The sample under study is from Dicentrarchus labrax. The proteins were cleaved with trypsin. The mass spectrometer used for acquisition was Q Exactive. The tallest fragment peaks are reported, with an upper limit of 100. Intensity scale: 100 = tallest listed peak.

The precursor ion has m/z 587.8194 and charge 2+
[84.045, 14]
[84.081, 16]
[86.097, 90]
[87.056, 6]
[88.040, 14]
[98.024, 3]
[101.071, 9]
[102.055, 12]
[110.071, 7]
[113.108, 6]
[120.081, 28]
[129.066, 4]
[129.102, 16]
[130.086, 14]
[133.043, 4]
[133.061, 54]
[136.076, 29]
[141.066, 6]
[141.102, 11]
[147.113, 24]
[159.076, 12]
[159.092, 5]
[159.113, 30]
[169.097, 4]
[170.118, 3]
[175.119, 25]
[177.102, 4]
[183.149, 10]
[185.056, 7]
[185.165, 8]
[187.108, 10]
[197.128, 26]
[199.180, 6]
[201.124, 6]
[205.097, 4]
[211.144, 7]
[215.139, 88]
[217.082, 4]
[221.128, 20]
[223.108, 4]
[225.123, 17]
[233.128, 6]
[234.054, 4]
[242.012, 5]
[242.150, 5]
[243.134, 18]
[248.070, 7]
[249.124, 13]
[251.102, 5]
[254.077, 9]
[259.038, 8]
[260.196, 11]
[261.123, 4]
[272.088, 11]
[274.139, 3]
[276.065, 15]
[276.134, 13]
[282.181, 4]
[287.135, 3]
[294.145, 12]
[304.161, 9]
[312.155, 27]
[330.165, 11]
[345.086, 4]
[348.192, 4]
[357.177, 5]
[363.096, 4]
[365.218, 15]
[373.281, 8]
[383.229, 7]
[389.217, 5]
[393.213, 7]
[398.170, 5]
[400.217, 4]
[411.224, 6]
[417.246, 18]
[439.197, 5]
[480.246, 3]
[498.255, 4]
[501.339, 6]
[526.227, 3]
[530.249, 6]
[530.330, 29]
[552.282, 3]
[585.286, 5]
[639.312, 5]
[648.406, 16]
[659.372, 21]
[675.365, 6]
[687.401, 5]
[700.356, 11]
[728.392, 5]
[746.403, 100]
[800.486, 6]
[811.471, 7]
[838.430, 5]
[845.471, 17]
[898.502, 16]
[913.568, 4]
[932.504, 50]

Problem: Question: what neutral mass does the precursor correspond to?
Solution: Applying (m/z − 1.00728) × 2 yields 1173.624 Da.

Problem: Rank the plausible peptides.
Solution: ELSVSELLER
Confidence: 99%

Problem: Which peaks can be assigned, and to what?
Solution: {"746.403": "y6", "86.097": "immonium L/I", "215.139": "a2", "932.504": "y8", "159.113": "int. SV-CO", "530.330": "y4", "312.155": "b3-H2O", "175.119": "y1", "659.372": "y5", "417.246": "y3", "243.134": "b2", "845.471": "y7", "225.123": "b2-H2O", "84.045": "immonium E-H2O", "102.055": "a1", "330.165": "b3", "187.108": "int. SV", "304.161": "y2", "201.124": "int. LS", "411.224": "b4-H2O", "728.392": "y6-H2O", "400.217": "y3-NH3", "217.082": "int. SE", "498.255": "b5-H2O", "169.097": "int. SV-H2O", "274.139": "int. SVS", "287.135": "y2-NH3"}

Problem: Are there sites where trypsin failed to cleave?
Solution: The peptide contains none.